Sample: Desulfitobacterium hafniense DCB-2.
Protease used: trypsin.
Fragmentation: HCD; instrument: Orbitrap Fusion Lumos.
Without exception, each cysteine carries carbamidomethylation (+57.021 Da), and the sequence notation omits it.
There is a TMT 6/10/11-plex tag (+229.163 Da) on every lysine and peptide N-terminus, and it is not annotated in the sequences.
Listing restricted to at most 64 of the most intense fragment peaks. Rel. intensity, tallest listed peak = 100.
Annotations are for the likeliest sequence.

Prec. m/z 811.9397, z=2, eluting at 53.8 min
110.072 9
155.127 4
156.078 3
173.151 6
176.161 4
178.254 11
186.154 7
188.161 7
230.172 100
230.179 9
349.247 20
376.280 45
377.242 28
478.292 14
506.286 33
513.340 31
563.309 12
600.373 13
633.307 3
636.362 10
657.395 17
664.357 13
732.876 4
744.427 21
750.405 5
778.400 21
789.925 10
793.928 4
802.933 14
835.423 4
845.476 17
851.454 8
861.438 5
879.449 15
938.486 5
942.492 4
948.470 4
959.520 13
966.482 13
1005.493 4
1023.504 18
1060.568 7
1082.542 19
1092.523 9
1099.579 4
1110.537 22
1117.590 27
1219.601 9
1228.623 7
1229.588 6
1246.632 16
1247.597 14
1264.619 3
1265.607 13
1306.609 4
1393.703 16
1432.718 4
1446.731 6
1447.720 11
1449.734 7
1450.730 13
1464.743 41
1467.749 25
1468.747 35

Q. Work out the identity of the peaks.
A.
376.280: y1+ +K
513.340: y2+ +H
600.373: y3+ +S
657.395: y4+ +G
744.427: y5+ +S
845.476: y6+ +T
959.520: y7+ +N
1060.568: y8+ +T
1117.590: y9+ +G
1246.632: y10+ +E
377.242: b1+ +F
506.286: b2+ +E
563.309: b3+ +G
664.357: b4+ +T
778.400: b5+ +N
879.449: b6+ +T
966.482: b7+ +S
1023.504: b8+ +G
1110.537: b9+ +S
1247.597: b10+ +H
942.492: y7-NH3+
1099.579: y9-H2O+
1228.623: y10-H2O+
861.438: b6-H2O+
948.470: b7-H2O+
1005.493: b8-H2O+
1092.523: b9-H2O+
1229.588: b10-H2O+
349.247: a1+
478.292: a2+
636.362: a4+
750.405: a5+
851.454: a6+
938.486: a7+
1082.542: a9+
1219.601: a10+
802.933: p-H2O++
110.072: imm H
230.172: cleaved tag

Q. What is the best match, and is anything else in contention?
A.
* FEGTNTSGSHK, very high

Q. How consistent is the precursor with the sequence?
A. The calculated m/z equals 811.9306; accordingly, the error equals +11.2 ppm.

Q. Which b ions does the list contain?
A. b1, b2, b3, b4, b5, b6, b7, b8, b9 and b10.